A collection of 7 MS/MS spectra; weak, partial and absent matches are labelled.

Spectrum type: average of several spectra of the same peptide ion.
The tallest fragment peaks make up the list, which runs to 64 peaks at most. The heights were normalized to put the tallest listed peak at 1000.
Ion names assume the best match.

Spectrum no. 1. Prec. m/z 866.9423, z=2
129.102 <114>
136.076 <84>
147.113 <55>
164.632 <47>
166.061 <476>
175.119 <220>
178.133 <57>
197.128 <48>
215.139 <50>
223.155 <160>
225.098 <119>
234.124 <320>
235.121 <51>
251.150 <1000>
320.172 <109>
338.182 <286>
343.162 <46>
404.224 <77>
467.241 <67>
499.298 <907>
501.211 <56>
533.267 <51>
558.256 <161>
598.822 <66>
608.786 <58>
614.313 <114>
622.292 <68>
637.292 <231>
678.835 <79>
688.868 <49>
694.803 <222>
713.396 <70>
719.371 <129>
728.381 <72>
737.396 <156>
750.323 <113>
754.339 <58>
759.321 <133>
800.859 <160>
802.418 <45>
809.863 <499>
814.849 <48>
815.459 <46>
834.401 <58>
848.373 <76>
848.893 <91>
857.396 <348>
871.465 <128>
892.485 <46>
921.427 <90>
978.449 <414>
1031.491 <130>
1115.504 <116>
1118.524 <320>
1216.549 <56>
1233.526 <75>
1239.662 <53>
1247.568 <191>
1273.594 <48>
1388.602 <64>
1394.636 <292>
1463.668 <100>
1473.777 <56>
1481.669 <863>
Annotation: 147.113 -> y1+, 892.485 -> y8+, 1239.662 -> y11+, 688.868 -> y12++, 1473.777 -> y13+, 737.396 -> y13++, 978.449 -> b8+, 622.292 -> b11++, 678.835 -> b12++, 728.381 -> b13++, 129.102 -> y1-H2O+, 719.371 -> b13-H2O++
Hits: {"VC(+57.02)PHSFLHGHALVMK": 0.90}

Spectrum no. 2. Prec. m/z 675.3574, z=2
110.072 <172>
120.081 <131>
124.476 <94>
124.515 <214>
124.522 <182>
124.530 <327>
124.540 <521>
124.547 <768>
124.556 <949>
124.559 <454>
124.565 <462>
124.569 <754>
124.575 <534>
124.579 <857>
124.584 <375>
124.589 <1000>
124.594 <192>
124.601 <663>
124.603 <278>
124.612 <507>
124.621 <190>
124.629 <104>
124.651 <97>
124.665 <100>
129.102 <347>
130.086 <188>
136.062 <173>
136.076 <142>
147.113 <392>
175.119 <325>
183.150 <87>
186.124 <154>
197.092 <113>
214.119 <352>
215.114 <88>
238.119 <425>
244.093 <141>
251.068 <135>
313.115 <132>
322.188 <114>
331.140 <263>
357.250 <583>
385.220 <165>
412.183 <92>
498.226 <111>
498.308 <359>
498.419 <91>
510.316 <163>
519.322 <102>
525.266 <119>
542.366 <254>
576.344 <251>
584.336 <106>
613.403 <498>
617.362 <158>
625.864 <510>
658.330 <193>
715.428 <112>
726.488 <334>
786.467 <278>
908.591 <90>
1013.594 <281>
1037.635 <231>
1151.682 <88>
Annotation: 147.113 -> y1+, 357.250 -> y3+, 542.366 -> y5+, 613.403 -> y6+, 726.488 -> y7+, 129.102 -> y1-H2O+, 130.086 -> y1-NH3+, 908.591 -> y9-H3PO4+, 1037.635 -> y10-H3PO4+, 519.322 -> y10-H3PO4++, 197.092 -> b2-H2O+
Hits: {"VN(+0.98)ES(+79.97)LLAGKPIK": 0.90}

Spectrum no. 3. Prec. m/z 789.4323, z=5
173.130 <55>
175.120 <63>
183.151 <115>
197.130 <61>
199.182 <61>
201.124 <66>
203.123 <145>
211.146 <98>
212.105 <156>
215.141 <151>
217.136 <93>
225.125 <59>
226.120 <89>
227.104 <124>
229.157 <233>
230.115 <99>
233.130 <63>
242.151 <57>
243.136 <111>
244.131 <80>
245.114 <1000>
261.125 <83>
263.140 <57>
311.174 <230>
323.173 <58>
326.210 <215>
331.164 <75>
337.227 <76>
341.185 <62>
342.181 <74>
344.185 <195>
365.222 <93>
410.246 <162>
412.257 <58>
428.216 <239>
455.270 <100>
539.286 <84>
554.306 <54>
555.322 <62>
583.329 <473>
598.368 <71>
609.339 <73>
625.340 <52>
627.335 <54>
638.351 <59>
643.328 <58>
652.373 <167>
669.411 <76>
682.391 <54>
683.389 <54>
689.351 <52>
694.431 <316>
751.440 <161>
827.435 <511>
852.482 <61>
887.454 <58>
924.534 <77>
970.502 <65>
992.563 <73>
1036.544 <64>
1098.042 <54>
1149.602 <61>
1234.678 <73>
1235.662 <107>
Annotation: 412.257 -> y4+, 694.431 -> y7+, 203.123 -> a2+
Hits: {"VMSDAFIKAEMELFAAQAKEVDIIVTTALIPGKPAPK": 0.60}

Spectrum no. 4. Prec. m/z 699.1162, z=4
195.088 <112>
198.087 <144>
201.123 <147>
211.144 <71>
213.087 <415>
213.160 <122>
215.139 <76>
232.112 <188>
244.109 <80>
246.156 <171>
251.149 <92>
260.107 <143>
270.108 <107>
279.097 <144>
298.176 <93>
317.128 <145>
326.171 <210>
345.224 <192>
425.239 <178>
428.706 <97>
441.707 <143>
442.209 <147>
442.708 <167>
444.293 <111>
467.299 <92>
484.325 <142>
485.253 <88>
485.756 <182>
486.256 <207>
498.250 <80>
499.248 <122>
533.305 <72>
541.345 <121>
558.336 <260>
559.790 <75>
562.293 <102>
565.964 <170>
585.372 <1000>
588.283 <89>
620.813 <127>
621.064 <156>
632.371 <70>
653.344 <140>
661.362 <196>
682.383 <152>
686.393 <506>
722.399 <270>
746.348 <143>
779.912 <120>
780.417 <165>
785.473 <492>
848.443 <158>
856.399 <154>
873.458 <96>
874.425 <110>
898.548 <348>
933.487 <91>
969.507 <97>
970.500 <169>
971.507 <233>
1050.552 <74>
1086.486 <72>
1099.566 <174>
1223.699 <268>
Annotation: 562.293 -> y5+, 661.362 -> y6+, 722.399 -> y13++, 779.912 -> y14++, 848.443 -> y15++, 565.964 -> y15+++, 933.487 -> y17++, 1050.552 -> y19++, 620.813 -> y22++++, 201.123 -> b2+, 621.064 -> y22++++ isotope, 780.417 -> y14++ isotope
Hits: {"VTIHGWAYGIHDGLLRDLDVTATNR": 0.90}

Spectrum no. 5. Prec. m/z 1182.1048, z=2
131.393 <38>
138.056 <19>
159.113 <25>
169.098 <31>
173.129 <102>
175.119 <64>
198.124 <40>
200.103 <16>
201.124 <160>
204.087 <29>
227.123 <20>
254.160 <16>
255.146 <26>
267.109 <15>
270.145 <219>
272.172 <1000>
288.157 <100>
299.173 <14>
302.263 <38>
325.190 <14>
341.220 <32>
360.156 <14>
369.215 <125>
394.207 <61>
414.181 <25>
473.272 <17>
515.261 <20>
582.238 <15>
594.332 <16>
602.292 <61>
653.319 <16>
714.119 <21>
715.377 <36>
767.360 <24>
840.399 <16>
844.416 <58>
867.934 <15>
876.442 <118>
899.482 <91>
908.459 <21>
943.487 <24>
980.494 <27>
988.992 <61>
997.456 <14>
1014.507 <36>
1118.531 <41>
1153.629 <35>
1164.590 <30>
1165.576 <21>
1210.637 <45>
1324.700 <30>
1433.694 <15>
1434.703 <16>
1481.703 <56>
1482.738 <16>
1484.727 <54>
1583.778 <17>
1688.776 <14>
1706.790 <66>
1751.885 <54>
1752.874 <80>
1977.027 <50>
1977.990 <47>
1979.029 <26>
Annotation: 175.119 -> y1+, 272.172 -> y2+, 515.261 -> y5+, 602.292 -> y6+, 715.377 -> y7+, 844.416 -> y8+, 943.487 -> y9+, 1153.629 -> y11+, 1210.637 -> y12+, 1324.700 -> y13+, 1484.727 -> y14+, 1583.778 -> y15+, 1751.885 -> y17+, 876.442 -> y17++, 988.992 -> y19++, 201.124 -> b2+, 288.157 -> b3+, 1977.027 -> b20+, 254.160 -> y2-H2O+, 255.146 -> y2-NH3+, 867.934 -> y17-NH3++, 980.494 -> y19-NH3++, 270.145 -> b3-H2O+, 369.215 -> b4-H2O+, 594.332 -> b6-H2O+, 173.129 -> a2+, 169.098 -> int. PA, 325.190 -> int. VPQ, 394.207 -> int. PQPA, 653.319 -> int. PQPAVC(+57.02), 1752.874 -> y17+ isotope
Hits: {"TVSVPQPAVC(+57.02)NGPIVEISGADPR": 0.99}

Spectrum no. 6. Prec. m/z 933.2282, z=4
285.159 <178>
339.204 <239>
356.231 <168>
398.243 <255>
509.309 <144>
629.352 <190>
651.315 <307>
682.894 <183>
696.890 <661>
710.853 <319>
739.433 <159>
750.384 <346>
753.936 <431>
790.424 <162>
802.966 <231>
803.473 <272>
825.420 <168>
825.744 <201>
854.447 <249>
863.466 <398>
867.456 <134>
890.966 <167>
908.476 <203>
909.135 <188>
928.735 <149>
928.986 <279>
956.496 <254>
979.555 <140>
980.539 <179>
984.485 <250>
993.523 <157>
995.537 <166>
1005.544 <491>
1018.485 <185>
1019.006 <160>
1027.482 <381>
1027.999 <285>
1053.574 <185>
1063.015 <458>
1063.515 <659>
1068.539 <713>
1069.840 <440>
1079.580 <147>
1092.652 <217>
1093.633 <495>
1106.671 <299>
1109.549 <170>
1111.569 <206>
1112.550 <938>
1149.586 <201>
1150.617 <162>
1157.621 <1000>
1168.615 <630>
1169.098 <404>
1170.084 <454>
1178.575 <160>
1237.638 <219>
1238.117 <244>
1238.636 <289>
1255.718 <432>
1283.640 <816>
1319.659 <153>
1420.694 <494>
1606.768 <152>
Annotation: 651.315 -> y5+, 750.384 -> y6+, 863.466 -> y7+, 1005.544 -> y9+, 1168.615 -> y10+, 1283.640 -> y11+, 1420.694 -> y12+, 710.853 -> y12++, 1606.768 -> y13+, 1027.482 -> y18++, 1063.015 -> y19++, 1112.550 -> y20++, 1169.098 -> y21++, 1237.638 -> y22++, 825.420 -> y22+++, 1068.539 -> y29+++, 1149.586 -> y31+++, 908.476 -> y33++++, 980.539 -> b10+, 1093.633 -> b11+, 753.936 -> b14++, 803.473 -> b15++, 909.135 -> b25+++, 956.496 -> b27+++, 1150.617 -> y10-H2O+, 1018.485 -> y18-H2O++, 509.309 -> b5-H2O+, 1053.574 -> b21-H2O++, 928.735 -> prec-H2O++++, 928.986 -> prec-NH3++++, 825.744 -> y22+++ isotope, 1027.999 -> y18++ isotope, 1063.515 -> y19++ isotope
Hits: {"VALN(+0.98)KPEVAGLYHLVASGTTTWHDYAALVFEEAR": 0.99}

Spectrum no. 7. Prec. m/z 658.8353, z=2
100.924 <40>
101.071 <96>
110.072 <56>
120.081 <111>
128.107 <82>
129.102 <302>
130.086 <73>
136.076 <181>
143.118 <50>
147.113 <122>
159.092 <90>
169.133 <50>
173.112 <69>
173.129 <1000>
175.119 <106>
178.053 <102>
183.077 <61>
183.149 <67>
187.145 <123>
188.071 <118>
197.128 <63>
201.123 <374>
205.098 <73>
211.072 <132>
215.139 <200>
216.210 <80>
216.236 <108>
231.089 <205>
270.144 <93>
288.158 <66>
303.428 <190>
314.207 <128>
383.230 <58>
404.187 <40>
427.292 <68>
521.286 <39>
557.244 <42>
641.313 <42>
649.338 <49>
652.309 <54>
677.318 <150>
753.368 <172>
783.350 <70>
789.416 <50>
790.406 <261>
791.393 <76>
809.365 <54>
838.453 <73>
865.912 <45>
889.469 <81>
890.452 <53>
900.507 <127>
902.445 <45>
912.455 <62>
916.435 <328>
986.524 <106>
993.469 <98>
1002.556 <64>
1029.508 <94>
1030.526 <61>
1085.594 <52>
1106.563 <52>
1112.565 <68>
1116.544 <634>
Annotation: 205.098 -> y1+, 652.309 -> y4+, 753.368 -> y5+, 916.435 -> y6+, 1029.508 -> y7+, 1116.544 -> y8+, 201.123 -> b2+, 288.158 -> b3+, 1112.565 -> b9+, 270.144 -> b3-H2O+, 383.230 -> b4-H2O+, 173.129 -> a2+, 101.071 -> imm Q, 136.076 -> imm Y, 159.092 -> imm W, 1030.526 -> y7+ isotope
Hits: {"TVSLYTRYQW": 0.99}

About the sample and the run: Sample: Escherichia coli. Peptides were fragmented with HCD.